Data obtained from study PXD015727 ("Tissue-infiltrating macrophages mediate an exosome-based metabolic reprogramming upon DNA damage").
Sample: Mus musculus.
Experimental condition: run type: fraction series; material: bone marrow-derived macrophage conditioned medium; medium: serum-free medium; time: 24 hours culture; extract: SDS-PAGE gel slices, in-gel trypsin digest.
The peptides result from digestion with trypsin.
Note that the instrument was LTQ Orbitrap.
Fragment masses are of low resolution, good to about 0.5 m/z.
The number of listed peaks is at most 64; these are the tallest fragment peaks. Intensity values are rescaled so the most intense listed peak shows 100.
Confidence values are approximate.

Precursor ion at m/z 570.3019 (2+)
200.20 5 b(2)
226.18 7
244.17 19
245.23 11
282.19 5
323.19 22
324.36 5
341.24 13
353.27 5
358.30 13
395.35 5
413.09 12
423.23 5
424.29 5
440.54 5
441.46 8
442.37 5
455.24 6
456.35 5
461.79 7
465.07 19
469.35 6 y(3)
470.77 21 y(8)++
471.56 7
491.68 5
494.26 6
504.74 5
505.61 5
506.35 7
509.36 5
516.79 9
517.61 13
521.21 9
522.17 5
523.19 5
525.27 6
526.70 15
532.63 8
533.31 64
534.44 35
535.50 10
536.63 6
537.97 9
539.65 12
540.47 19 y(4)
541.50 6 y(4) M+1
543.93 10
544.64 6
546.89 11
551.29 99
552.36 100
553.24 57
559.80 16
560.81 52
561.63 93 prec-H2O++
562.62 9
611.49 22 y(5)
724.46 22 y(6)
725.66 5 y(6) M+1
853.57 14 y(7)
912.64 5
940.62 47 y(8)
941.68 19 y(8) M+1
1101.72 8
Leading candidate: AQSELAAH[Carbamidomethyl]QK (confidence 0.70); alternatively anything else (confidence 0.30)